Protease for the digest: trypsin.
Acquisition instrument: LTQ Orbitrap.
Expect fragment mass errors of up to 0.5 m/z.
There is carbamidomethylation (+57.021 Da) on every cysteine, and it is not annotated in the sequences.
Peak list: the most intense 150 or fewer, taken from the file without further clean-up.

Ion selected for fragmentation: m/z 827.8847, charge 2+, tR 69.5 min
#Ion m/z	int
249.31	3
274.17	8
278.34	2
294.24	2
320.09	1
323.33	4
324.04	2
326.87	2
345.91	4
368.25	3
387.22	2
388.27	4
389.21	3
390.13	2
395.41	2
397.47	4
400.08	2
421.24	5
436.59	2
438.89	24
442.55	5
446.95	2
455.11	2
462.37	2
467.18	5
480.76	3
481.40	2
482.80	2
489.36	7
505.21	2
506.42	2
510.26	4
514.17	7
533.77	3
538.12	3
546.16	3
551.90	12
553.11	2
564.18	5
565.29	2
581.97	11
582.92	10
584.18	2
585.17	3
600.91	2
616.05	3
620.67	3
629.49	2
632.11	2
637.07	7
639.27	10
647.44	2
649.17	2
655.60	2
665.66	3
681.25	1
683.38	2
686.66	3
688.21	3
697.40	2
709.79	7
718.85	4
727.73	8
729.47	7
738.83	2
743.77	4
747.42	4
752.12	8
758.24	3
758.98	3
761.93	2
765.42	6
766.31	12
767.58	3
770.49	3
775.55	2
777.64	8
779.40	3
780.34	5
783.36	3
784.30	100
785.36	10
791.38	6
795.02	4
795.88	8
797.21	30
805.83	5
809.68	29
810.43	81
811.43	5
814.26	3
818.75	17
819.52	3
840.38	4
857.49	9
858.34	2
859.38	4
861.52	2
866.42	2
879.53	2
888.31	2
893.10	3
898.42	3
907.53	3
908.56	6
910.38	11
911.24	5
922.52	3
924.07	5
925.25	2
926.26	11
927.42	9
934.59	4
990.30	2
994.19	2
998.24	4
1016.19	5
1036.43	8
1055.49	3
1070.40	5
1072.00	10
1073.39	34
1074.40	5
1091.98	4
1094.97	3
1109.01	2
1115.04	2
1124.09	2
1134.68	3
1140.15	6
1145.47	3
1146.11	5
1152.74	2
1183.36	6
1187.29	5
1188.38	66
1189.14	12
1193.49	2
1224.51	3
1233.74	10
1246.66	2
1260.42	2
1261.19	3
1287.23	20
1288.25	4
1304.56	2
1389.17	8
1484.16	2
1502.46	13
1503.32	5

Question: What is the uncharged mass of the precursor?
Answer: 1653.755 Da, where the mass equals 2 times (m/z − 1.00728).

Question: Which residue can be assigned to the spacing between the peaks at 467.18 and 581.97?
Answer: The interval measures 114.79 and matches aspartate (D), residue mass 115.03.

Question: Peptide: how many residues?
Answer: A total of 14 residues.

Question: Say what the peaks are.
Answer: y4 (510.26); y5 +E (639.27); y7 +SA (797.21); y8 +E (926.26); y9 +F (1073.39); y10 +D (1188.38); b4 (467.18); b5 +D (581.97); b9 (1016.19); b11 +ED (1260.42); b13 +LE (1502.46); b5-18 (564.18); b9-18 (998.24); p-18^2+ (818.75); b5-18 M+1 (565.29); y9 M+1 (1074.40); b13 M+1 (1503.32)

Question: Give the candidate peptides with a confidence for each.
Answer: FGYVDFESAEDLEK(+6)
ID confidence: high, 99%
Other possibilities: none

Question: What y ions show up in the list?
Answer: y4, y5, y7, y8, y9 and y10.

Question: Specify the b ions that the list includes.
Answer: b4, b5, b9, b11 and b13.

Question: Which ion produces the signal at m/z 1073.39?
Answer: That's y9 at m/z 1073.39, in other words the last 9 residues (FESAEDLEK), charge 1+.

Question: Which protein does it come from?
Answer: Nucleolin (Ncl, P09405), residues 351 to 364.